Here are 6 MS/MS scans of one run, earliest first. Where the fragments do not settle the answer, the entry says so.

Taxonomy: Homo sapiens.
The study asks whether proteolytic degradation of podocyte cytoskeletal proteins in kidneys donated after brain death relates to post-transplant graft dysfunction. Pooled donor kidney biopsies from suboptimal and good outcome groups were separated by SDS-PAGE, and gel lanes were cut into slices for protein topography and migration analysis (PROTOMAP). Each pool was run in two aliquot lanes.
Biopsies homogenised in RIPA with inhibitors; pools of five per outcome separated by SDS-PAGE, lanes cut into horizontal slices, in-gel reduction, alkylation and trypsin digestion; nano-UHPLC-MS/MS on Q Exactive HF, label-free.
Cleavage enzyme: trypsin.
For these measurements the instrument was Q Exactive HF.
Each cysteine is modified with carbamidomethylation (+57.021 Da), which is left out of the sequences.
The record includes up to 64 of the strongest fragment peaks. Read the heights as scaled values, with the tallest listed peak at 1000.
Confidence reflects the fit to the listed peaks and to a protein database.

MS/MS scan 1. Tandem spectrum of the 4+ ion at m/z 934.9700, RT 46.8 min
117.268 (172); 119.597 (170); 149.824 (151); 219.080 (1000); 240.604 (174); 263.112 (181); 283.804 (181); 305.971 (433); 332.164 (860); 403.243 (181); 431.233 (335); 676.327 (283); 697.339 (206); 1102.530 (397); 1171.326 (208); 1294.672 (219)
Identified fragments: 219.080 = b2+, 332.164 = b3+, 431.233 = b4+, 676.327 = y6+, 1294.672 = y11+
Peptide call: AM(ox)IVPSSPSKTPEEVSTPAEEEKLYLQTPTSSER via the M+2 peak, 60% or something unlisted, 40%

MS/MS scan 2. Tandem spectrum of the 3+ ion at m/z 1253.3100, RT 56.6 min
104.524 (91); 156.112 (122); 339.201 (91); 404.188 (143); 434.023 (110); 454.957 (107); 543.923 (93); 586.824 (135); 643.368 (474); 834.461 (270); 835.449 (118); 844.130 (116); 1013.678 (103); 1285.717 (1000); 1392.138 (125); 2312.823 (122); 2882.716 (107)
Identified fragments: 339.201 = int(QLP), 643.368 = y11++, 1285.717 = y11+
Peptide call: DFSWSPGGNIIAFWVPEDKDIPARVTLMQLPTR via the M+1 peak, 15% or LVGSEVGDRTLPGWPVTLPDPGMSLTDRGVMSYVR, 10% or DFSWSPGGN(deam)IIAFWVPEDKDIPARVTLMQLPTR, 5% or something unlisted, 70%

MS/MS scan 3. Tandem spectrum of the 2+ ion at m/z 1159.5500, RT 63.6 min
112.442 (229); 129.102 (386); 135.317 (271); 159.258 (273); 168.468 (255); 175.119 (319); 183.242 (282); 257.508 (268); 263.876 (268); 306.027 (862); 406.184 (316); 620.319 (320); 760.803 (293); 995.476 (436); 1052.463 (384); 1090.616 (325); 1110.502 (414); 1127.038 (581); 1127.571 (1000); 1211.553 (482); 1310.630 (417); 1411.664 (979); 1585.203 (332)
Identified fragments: 175.119 = y1+, 406.184 = y3+, 620.319 = y5+, 995.476 = y8+, 1110.502 = y9+, 1127.038 = prec-CH4SO++, 1211.553 = y10+, 1310.630 = y11+, 1411.664 = y12+
Peptide call: TIM(ox)VDDSKTVTDMLMTICAR via the M+1 peak, 90%
Modifications: oxidation on M3 | Intensity explained: 44%

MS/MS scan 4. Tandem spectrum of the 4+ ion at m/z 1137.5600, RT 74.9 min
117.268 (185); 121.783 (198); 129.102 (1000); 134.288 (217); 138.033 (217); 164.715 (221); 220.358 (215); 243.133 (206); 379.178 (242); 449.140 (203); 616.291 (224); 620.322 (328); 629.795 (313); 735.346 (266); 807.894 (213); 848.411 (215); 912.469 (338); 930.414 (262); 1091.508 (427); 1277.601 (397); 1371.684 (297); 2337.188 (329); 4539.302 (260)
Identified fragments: 379.178 = y3+, 620.322 = y5+, 629.795 = b12++, 735.346 = y6+, 1091.508 = y9+, 1277.601 = y10+, 1371.684 = b13+
Peptide call: KIEDLGAAMEEALILDNKYTEHSTVGLAQQWDQLDQLGM(ox)R via the M+1 peak, 35% or KIEDLGAAMEEALILDN(deam)KYTEHSTVGLAQQWDQLDQLGM(ox)R, 15% or something unlisted, 50%

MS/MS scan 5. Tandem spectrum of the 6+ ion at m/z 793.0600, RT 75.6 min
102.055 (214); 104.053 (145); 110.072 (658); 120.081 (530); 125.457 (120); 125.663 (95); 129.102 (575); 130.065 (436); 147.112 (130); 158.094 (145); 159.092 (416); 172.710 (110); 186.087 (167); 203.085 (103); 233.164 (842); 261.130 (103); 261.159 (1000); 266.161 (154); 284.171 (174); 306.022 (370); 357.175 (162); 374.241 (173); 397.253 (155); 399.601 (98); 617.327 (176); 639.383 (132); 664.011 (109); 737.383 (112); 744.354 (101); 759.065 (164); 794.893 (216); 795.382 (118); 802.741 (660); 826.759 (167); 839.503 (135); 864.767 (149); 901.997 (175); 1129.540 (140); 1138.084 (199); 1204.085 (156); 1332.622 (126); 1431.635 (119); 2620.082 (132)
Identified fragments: 102.055 = immonium E, 104.053 = immonium M, 110.072 = immonium H, 120.081 = immonium F, 129.102 = y1-H2O+, 147.112 = y1+, 158.094 = int(NA-CO), 159.092 = immonium W, 186.087 = int(NA), 203.085 = int(AM), 233.164 = a2+, 261.159 = b2+, 266.161 = y2-H2O+, 284.171 = y2+, 357.175 = int(LQD), 374.241 = b3+, 397.253 = y3+, 617.327 = b5+, 639.383 = y5+, 737.383 = b12++, 794.893 = b13++, 826.759 = y21+++, 839.503 = y7+, 864.767 = y22+++, 901.997 = y15++, 1129.540 = b19-NH3++, 1204.085 = y20++
Peptide call: IFLQDIKKPDCDDWESGLNAMECALHLEKN(deam)VNQSLLELHK via the M+1 peak, 35% or IFLQDIKKPDCDDWESGLNAMECALHLEKNVN(deam)QSLLELHK via the M+1 peak, 20% or IFLQDIKKPDCDDWESGLNAMECALHLEKNVNQSLLELHK via the M+2 peak, 15% or IFLQDIKKPDCDDWESGLNAMECALHLEKNVNQ(deam)SLLELHK via the M+1 peak, 10% or something unlisted, 20%

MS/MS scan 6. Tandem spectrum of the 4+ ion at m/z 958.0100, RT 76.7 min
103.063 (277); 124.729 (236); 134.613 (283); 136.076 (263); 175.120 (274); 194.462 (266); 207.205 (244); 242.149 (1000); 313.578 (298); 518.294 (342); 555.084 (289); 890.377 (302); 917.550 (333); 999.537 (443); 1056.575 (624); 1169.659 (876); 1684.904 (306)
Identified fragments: 136.076 = immonium Y, 175.120 = y1+, 242.149 = b3+, 518.294 = b5+, 1056.575 = y11+, 1169.659 = y12+
Peptide call: AAVYLLDDPLAALDAHVGQHVFNQVIGPGGLLQGTTR via the M+2 peak, 30% or AAVYLLDDPLAALDAHVGQHVFN(deam)QVIGPGGLLQGTTR via the M+1 peak, 20% or AAVYLLDDPLAALDAHVGQ(deam)HVFNQVIGPGGLLQGTTR via the M+1 peak, 5% or something unlisted, 45%